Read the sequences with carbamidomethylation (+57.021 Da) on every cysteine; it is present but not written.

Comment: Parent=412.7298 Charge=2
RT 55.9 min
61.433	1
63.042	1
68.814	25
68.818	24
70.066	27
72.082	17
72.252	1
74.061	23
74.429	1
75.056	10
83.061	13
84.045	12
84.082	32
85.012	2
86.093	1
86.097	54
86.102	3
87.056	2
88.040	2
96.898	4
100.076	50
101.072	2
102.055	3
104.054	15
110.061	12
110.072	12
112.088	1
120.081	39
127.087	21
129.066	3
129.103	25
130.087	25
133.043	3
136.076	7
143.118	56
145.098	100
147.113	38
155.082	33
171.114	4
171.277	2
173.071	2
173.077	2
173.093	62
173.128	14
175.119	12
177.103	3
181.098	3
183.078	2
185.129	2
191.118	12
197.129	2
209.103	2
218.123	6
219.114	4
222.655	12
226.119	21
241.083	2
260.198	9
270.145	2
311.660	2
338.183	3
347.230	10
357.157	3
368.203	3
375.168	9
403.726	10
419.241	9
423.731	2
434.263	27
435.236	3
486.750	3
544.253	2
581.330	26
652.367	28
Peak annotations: 147.113: y1, 260.198: y2, 347.230: y3, 434.263: y4, 581.330: y5, 652.367: y6, 173.093: b2, 129.103: y1-H2O, 130.087: y1-NH3, 368.203: y7-H2O 2+, 155.082: b2-H2O, 226.119: b3-H2O, 145.098: a2, 403.726: precursor-H2O 2+, 191.118: int(AF-CO), 219.114: int(AF), 74.061: imm(T), 84.082: imm(K-NH3), 86.097: imm(L/I), 120.081: imm(F)
Plausible peptides:
* ATAFSSLK - near certain, 99%
Modified residues: none | Elemental formula: C37H61N9O12 | Monoisotopic mass: 823.4440 Da | Mass error: +1.3 ppm | Cleavages seen: 6 of 7 | Protein's organism: Mus musculus | Measured neutral mass: 823.445 Da | Residues the ladder does not order: A1-T2

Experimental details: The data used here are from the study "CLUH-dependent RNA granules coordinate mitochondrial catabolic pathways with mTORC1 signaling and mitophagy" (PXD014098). The analysed material came from Mus musculus. Conditions of this sample: material: primary hepatocytes; genotype: liver-specific Cluh knockout. The protein sample was treated with trypsin for digestion. Fragment spectra were generated by HCD and measured on Q Exactive.